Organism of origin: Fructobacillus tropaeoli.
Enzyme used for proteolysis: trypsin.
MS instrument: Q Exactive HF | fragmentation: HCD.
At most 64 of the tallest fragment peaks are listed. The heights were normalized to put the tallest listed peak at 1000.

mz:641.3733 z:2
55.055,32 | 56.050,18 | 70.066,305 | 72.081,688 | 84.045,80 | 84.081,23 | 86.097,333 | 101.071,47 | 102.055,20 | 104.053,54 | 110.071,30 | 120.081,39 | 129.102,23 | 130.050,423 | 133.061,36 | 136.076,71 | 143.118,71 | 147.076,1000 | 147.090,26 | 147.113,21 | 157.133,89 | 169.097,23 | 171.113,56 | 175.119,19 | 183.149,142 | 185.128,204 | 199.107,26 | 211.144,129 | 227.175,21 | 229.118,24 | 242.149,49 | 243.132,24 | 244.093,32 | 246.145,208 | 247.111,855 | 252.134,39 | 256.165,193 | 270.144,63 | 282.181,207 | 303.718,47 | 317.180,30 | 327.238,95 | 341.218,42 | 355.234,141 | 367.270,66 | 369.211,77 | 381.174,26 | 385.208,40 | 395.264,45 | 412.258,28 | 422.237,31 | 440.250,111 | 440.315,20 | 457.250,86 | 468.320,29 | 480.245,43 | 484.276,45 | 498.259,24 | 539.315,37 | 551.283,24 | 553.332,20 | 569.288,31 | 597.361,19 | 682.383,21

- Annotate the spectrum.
  147.076 -> y1, 246.145 -> y2, 317.180 -> y3, 185.128 -> b2, 256.165 -> b3, 355.234 -> b4, 468.320 -> b5, 597.361 -> b6, 130.050 -> y1-NH3, 229.118 -> y2-NH3, 157.133 -> a2, 327.238 -> a4, 143.118 -> internal AV-CO, 171.113 -> internal AV, 199.107 -> internal PT, 242.149 -> internal AAV, 243.132 -> internal IE, 252.134 -> internal PTA-H2O, 270.144 -> internal PTA, 341.218 -> internal AVAV, 369.211 -> internal PTAV, 440.250 -> internal PTAVA, 539.315 -> internal PTAVAV, 70.066 -> Imm-P, 72.081 -> Imm-V, 84.045 -> Imm-E-H2O, 86.097 -> Imm-L/I, 101.071 -> Imm-Q, 102.055 -> Imm-E

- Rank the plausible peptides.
  LAAVIEPTAVAVQ
Posterior probability: 99%

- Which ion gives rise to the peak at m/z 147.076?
  The ion at m/z 147.076 is y1, corresponding to the last residue (Q), charge 1+.

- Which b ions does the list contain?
  b2, b3, b4, b5 and b6.